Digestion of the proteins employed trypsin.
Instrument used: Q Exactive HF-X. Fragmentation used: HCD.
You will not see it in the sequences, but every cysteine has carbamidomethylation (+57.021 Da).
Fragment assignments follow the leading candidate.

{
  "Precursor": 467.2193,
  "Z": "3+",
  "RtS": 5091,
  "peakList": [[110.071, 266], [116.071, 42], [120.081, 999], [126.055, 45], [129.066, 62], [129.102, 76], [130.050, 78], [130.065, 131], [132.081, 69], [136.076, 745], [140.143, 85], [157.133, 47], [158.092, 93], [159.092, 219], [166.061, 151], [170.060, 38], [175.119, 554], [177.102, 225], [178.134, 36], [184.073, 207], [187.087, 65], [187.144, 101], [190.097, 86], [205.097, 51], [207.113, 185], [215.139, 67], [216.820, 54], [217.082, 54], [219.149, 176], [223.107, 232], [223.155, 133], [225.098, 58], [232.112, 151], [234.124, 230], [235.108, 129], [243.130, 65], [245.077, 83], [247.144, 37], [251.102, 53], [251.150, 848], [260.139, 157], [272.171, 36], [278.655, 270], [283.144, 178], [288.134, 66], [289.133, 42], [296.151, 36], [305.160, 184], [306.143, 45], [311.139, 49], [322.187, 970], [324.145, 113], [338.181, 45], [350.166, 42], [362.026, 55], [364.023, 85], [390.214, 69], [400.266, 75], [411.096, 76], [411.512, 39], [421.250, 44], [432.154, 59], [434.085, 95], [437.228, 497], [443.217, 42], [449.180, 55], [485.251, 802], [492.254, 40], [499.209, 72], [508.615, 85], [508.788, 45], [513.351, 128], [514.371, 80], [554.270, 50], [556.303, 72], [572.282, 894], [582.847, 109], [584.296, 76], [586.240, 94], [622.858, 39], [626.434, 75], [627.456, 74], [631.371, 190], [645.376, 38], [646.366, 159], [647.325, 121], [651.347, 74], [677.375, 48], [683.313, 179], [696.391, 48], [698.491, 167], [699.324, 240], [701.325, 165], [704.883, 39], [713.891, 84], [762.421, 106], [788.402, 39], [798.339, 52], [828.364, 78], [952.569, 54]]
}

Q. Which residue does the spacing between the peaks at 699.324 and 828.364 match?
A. Gap of 129.040 observed, consistent with residue mass 129.043 for glutamate (E).

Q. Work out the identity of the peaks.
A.
mz,ion
175.119,y1
322.187,y2
485.251,y3
243.130,y3(2+)
572.282,y4
701.325,y5
251.150,b2
437.228,b3
584.296,b4
699.324,b5
350.166,b5(2+)
828.364,b6
158.092,y1-NH3
305.160,y2-NH3
554.270,y4-H2O
683.313,y5-H2O
798.339,y6-H2O
223.155,a2
556.303,a4
217.082,int. ES
223.107,int. SY-CO
245.077,int. DE
251.102,int. SY
283.144,int. YF-CO
296.151,int. HW-CO
311.139,int. YF
324.145,int. HW
449.180,int. WFD
586.240,int. HWFD
110.071,immonium H
120.081,immonium F
136.076,immonium Y
159.092,immonium W

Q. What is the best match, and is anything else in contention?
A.
- LHWFDESYFR 0.99